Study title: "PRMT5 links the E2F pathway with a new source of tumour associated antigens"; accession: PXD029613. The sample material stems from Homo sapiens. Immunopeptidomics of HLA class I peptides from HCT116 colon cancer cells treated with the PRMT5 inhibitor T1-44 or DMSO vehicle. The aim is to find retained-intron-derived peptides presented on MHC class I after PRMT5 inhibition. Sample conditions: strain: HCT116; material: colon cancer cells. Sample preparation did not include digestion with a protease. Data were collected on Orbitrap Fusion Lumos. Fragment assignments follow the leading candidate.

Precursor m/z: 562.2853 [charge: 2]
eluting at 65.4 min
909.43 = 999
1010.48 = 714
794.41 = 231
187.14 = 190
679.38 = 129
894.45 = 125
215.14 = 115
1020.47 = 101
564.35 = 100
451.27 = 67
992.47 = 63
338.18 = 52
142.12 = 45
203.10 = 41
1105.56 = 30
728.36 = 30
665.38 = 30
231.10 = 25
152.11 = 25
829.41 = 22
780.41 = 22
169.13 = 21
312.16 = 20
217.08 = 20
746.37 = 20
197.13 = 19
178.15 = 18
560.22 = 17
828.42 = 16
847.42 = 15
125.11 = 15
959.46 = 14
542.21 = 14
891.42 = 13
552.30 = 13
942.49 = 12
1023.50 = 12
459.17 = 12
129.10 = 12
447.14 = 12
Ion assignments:
909.43: y7
1010.48: y8
794.41: y6
187.14: a2
679.38: y5
215.14: b2
564.35: y4
451.27: y3
992.47: y8-H2O
338.18: y2
312.16: b3-H2O
217.08: internal-TD
197.13: b2-H2O
560.22: b5
542.21: b5-H2O
891.42: y7-H2O
942.49: b8
459.17: internal-DDDL
447.14: internal-TDDD
Leading candidate: LTDDDLLRY
Confidence in the match: 99%
Modifications: none
Molecular formula: C49H78N12O18
Calculated monoisotopic mass: 1122.5557 Da
Error: +0.3 ppm
Bond coverage: 8 of 8
Species: Homo sapiens
Measured neutral mass: 1122.556 Da
Order taken from the database: none
Likely also present: TENDIRVMF, charge 2, m/z 562.77; its peaks: b2 231.10, y4 552.30, y5 665.38, y6 780.41, b7 828.42, y7 894.45, b8 959.46, y8 1023.50